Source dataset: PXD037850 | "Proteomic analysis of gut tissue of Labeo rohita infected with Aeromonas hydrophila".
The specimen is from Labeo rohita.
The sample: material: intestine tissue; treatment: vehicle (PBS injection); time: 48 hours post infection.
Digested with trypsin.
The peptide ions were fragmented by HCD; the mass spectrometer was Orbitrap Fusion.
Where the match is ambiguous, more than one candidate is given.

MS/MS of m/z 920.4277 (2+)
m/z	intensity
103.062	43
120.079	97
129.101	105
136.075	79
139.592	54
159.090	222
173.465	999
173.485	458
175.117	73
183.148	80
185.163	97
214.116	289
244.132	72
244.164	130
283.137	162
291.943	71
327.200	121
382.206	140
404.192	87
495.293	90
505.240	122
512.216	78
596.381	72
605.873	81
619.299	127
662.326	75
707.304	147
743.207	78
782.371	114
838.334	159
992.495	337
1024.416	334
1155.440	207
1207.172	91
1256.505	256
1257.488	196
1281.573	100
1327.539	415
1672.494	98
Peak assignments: 1327.54 y_11; 1024.42 y_8; 214.12 b_3; 1256.51 y_10; 159.09 imm W; 1155.44 y_9; 838.33 y_7; 707.30 y_6; 244.16 y_2; 505.24 y_4; 327.20 b_4; 129.10 y_1-H2O; 495.29 b_6-H2O; 404.19 y_3
ID: GGVLSVATMWMSDTC[Carbamidomethyl]PK (very strong, 99%)
Mass error: +2.4 ppm
Explained intensity: 41%
Taxon: Labeo rohita
Measured neutral mass: 1838.841 Da
Order not fixed by the main ion series: G1-V3, S5-V6, S12-D13, P16-K17